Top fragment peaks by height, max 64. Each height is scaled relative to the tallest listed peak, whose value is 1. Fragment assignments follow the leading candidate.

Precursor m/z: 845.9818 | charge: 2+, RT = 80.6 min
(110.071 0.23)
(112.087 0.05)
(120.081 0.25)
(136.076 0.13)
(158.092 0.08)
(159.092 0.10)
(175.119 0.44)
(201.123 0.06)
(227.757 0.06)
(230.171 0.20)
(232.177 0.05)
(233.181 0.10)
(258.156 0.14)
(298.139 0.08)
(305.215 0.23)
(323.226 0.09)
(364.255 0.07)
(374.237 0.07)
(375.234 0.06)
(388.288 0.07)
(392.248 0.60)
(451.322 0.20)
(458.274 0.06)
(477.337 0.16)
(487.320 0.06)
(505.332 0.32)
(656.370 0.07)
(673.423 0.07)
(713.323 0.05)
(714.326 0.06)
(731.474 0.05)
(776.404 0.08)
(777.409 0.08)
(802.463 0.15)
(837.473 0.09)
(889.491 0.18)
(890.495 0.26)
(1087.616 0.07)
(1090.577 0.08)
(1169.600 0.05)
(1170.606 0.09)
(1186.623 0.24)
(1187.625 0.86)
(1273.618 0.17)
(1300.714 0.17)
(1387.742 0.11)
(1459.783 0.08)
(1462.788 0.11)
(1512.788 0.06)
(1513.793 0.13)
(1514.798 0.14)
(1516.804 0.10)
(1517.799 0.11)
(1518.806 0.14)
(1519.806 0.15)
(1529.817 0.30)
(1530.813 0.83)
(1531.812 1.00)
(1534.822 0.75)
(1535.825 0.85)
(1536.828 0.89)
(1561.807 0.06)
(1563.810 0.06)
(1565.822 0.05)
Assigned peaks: 175.119 [y_1 +R] | 375.234 [y_3 +SL] | 776.404 [y_7] | 889.491 [y_8 +L] | 1186.623 [y_11 +PAE] | 392.248 [b_1 +(tmtpro)-S] | 505.332 [b_2 +L] | 673.423 [b_4 +PA] | 802.463 [b_5 +E] | 158.092 [y_1-17] | 1169.600 [y_11-17] | 487.320 [b_2-18] | 364.255 [a_1] | 477.337 [a_2] | 298.139 [int(PAE)] | 112.087 [imm. R-17] | 305.215 [tag ion]
Peptide: (tmtpro)-SLPAELGNMVSLR
Reliability: secure, 99%
Elemental formula: C67[13C]7H128N18[15N]2O22S
Intensity explained: 23%
Bonds covered: 7 of 12
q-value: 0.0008

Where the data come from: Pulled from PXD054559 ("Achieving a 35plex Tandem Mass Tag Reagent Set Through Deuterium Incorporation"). Material from Homo sapiens was analysed. Sample details: material: cells. Proteins were cut into peptides with trypsin. Ions fragmented via HCD.